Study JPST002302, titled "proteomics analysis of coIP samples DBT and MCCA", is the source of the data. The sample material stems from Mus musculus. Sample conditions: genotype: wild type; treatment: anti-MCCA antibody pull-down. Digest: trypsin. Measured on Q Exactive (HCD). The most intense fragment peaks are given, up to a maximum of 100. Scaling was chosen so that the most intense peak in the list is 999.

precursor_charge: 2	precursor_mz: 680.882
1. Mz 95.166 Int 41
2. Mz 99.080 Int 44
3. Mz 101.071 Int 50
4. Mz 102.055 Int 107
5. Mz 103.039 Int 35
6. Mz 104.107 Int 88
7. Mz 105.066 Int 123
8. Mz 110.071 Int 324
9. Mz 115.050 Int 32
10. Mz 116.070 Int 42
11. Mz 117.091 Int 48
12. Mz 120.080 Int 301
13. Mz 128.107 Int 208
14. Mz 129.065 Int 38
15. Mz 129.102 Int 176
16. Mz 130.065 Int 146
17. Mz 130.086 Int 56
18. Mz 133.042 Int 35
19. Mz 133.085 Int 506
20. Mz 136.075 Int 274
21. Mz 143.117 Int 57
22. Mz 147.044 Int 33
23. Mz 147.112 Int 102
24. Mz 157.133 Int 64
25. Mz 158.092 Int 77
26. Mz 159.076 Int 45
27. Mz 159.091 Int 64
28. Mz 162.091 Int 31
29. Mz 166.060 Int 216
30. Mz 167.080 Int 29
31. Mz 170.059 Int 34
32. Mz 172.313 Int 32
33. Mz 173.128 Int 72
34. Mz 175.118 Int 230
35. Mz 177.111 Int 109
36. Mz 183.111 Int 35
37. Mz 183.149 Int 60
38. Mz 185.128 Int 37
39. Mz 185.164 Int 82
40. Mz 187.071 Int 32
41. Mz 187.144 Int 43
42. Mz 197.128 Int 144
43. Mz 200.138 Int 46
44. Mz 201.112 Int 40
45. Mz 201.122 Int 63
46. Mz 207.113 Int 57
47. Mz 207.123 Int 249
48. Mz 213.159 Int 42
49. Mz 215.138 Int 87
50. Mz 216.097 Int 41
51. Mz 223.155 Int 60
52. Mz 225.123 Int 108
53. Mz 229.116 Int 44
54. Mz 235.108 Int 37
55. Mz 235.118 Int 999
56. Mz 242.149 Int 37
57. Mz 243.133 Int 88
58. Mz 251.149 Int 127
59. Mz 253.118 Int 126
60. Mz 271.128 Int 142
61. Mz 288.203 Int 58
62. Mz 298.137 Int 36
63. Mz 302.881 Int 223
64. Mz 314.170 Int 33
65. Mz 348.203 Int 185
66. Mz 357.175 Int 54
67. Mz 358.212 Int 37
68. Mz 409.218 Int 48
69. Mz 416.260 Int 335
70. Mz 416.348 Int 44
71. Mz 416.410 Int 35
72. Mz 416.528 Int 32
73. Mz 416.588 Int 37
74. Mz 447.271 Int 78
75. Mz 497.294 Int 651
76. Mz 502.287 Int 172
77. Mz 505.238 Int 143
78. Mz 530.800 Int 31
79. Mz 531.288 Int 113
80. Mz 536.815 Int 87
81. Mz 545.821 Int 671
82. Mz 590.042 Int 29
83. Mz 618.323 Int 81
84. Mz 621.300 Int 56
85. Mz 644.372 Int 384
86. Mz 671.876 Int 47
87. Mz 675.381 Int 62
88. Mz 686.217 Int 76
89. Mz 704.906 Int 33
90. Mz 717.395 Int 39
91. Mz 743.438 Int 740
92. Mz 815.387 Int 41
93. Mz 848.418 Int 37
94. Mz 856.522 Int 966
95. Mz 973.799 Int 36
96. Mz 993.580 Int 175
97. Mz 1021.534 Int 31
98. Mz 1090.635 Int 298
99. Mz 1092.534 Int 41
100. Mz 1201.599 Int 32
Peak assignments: 235.118 is internal-PH, 856.522 is y7, 743.438 is y6, 545.821 is y9++, 497.294 is y8++, 644.372 is y5, 416.260 is y3, 110.071 is imm(H), 1090.635 is y9, 207.123 is internal-PH-CO, 175.118 is y1, 128.107 is a1, 348.203 is internal-PHL, 993.580 is y8, 505.238 is b4, 271.128 is b2, 251.149 is internal-HL, 253.118 is b2-H2O, 531.288 is y4, 243.133 is a2, 536.815 is y9-H2O++, 185.164 is internal-LV-CO, 618.323 is b5, 447.271 is internal-PHLV, 158.092 is y1-NH3, 201.122 is internal-LD-CO, 675.381 is internal-PHLVLD, 223.155 is internal-HL-CO, 288.203 is y2, 357.175 is internal-LDQ, 101.071 is imm(Q), 671.876 is prec-H2O++, 229.116 is internal-LD, 213.159 is internal-LV, 717.395 is b6, 242.149 is internal-QL
Call: [+42.0106]-LDPHLVLDQLR (85%)
Modifications: acetylation on the N-terminus | Molecular formula: C61H101N17O18 | Monoisotopic mass: 1359.7510 Da | Intensity explained: 62% | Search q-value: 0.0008 | Measured neutral mass: 1359.749 Da | Order not fixed by the main ion series: L1-D2